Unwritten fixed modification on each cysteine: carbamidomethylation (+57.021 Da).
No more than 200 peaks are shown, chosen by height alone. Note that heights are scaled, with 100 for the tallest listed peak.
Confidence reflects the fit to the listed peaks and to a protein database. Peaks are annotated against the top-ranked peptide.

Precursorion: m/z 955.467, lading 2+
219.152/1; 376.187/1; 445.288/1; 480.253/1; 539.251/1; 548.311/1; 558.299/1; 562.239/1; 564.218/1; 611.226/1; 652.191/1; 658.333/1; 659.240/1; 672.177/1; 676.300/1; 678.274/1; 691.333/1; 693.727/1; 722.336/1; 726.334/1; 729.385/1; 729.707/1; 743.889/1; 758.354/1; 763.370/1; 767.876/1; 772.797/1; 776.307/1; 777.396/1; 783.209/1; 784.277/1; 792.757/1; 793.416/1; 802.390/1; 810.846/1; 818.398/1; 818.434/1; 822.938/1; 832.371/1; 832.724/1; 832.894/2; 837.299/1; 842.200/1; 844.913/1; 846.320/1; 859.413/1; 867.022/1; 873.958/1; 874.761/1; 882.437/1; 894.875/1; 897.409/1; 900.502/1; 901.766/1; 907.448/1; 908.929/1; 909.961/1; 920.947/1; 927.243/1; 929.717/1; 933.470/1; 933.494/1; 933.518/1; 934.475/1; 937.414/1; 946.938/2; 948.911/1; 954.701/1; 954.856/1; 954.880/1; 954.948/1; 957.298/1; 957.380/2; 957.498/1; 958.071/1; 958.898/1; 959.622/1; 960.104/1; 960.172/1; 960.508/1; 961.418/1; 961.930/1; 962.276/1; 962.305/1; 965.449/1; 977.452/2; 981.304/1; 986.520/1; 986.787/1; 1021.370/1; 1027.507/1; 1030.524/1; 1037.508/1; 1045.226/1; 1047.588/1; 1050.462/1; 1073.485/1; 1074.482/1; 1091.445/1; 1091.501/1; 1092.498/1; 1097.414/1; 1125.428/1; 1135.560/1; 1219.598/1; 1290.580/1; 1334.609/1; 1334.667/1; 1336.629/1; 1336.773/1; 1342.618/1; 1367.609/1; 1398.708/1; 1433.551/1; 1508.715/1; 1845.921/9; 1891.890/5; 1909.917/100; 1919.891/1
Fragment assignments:
722.336	y6
977.452	y9
1091.501	y10
1219.598	y11
1334.609	y12
767.876	y14 2+
376.187	b3
691.333	b6
933.470	b8
1030.524	b9
1027.507	y10-CH4SO
1073.485	y10-H2O
1074.482	y10-NH3
558.299	b5-H2O
802.390	b7-NH3
219.152	a2
946.938	parent-NH3 2+
1909.917	parent
First choice: FVETVDKNPSAM(ox)AELDK (uncertain)

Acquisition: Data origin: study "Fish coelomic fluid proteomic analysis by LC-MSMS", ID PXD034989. The protease here was trypsin. The mass spectrometer used for acquisition was timsTOF Pro.